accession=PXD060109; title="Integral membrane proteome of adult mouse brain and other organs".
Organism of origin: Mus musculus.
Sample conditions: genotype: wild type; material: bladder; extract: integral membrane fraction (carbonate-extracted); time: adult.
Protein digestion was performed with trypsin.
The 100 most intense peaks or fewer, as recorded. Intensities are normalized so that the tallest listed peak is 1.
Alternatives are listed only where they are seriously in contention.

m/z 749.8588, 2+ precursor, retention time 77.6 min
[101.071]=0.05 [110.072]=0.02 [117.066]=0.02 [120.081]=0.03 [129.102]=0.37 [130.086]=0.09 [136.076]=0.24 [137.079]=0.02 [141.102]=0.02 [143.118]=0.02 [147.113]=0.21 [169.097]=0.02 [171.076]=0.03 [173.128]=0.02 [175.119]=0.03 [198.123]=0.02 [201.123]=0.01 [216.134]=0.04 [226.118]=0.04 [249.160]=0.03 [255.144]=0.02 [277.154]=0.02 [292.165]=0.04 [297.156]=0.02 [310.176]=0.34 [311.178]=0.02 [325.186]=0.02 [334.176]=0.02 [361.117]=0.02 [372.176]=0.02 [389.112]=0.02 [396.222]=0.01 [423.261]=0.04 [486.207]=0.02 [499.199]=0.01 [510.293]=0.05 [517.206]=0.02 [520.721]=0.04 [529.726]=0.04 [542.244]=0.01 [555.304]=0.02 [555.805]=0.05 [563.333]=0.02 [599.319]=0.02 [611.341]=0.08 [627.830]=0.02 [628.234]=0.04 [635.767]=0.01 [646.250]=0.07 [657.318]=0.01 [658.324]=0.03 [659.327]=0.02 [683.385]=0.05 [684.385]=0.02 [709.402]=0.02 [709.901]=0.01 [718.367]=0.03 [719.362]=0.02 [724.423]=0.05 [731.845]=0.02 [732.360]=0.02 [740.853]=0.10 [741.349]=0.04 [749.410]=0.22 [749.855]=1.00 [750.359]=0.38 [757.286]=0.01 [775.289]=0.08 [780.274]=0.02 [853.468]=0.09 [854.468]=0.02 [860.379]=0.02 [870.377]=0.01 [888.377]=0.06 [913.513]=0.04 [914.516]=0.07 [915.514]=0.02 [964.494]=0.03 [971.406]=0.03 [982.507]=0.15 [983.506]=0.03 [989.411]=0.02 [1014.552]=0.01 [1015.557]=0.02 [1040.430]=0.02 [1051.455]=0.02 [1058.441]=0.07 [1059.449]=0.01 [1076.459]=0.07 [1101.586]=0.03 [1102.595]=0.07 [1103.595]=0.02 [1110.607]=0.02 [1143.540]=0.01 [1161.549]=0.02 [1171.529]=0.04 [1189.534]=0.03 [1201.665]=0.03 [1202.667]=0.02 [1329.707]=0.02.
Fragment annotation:
  129.102 y1-H2O
  130.086 y1-NH3
  136.076 immonium Y
  137.079 immonium Y isotope
  147.113 y1
  173.128 int SI-CO
  198.123 int SK-H2O
  201.123 int SI
  216.134 int SK
  249.160 int IY-CO
  277.154 int IY
  292.165 y2-H2O
  310.176 y2
  311.178 y2 isotope
  361.117 a4
  372.176 int EEI
  389.112 b4
  423.261 y3
  486.207 b9-H2O 2+
  499.199 b5-H2O
  510.293 y4
  517.206 b5
  529.726 b10-H2O 2+
  555.805 y9 2+
  599.319 y10 2+
  611.341 y5
  627.830 y11 2+
  628.234 b6-H2O
  646.250 b6
  724.423 y6
  740.853 precursor-H2O 2+
  741.349 precursor-H2O 2+ isotope
  749.855 precursor 2+
  750.359 precursor 2+ isotope
  757.286 b7-H2O
  775.289 b7
  853.468 y7
  854.468 y7 isotope
  860.379 a8
  870.377 b8-H2O
  888.377 b8
  964.494 y8-H2O
  971.406 b9-H2O
  982.507 y8
  983.506 y8 isotope
  989.411 b9
  1058.441 b10-H2O
  1059.449 b10-H2O isotope
  1076.459 b10
  1110.607 y9
  1161.549 a11
  1171.529 b11-H2O
  1189.534 b11
ID: C(+39.99)TGSKEEITSIYK (75%)